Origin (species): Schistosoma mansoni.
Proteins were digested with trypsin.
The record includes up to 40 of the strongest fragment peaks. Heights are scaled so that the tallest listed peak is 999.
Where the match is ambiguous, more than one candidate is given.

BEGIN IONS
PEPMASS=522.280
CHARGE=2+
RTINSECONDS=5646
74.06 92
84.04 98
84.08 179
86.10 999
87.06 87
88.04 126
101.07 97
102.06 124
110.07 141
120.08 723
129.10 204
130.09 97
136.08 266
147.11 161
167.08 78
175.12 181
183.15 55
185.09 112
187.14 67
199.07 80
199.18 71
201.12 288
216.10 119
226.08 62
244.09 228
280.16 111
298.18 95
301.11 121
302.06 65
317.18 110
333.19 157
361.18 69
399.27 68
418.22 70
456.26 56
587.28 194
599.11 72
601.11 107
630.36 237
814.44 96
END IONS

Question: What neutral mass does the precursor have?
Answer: (m/z − 1.00728) × 2 = 1042.545 Da.

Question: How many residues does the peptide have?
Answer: 9 amino acid residues.

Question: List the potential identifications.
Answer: NEGIPSLWK - secure, 99%

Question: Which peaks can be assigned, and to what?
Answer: immonium E-H2O = 84.04, immonium K-NH3 = 84.08, immonium L/I = 86.10, a1 = 87.06, immonium E = 102.06, y1-H2O = 129.10, y1-NH3 = 130.09, y1 = 147.11, a2 = 216.10, b2-H2O = 226.08, b2 = 244.09, internal-IPS-H2O = 280.16, internal-IPS = 298.18, b3 = 301.11, y2 = 333.19, y8-H2O++ = 456.26, y5 = 630.36